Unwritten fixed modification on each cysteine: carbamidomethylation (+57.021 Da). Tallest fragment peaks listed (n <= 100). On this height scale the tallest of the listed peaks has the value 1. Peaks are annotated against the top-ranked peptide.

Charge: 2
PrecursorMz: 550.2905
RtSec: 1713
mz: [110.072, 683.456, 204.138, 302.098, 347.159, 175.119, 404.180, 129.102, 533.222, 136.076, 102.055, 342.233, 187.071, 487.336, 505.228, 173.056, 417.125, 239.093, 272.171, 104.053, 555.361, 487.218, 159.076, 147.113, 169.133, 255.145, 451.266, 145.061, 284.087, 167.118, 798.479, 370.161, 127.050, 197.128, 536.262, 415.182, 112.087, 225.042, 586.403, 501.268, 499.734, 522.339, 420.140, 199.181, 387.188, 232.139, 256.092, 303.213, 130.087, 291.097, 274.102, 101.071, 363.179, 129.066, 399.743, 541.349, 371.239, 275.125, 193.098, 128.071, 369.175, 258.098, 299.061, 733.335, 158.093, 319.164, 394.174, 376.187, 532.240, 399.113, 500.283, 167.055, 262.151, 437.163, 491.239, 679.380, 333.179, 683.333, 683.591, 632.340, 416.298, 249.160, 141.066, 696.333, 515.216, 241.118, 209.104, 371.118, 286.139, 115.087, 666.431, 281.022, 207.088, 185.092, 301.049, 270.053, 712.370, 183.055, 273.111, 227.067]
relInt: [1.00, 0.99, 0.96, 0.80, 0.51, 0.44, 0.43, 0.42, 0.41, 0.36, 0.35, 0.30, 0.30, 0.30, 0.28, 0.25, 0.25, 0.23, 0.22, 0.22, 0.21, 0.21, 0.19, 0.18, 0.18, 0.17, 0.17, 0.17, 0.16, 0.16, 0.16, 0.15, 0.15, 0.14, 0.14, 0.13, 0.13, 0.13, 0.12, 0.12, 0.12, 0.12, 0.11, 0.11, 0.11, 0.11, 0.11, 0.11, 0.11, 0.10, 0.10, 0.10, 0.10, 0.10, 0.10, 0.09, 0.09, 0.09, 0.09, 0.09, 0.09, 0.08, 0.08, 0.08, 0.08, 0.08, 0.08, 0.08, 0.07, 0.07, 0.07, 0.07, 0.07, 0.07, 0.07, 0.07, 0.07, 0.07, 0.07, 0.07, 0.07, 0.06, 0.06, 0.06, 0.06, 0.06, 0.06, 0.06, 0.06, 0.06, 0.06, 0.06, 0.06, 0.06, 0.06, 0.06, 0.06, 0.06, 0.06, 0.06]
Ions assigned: 147.113 is y1, 303.213 is y2, 416.298 is y3, 487.336 is y4, 586.403 is y5, 683.456 is y6, 342.233 is y6^2, 798.479 is y7, 399.743 is y7^2, 173.056 is b2, 302.098 is b3, 417.125 is b4, 129.102 is y1-H2O, 130.087 is y1-NH3, 666.431 is y6-NH3, 284.087 is b3-H2O, 399.113 is b4-H2O, 145.061 is a2, 274.102 is a3, 102.055 is immonium E, 112.087 is immonium R-NH3
Sequence: N[+0.9840]GEDPVAIRK [0.98]
Modifications: deamidation on N1; Molecular formula: C46H78N14O17; Mass error: -0.4 ppm; Share of listed intensity explained: 31%; Measured neutral mass: 1098.566 Da

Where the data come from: The protease used was trypsin. Spectra from Q Exactive HF, fragmentation method HCD.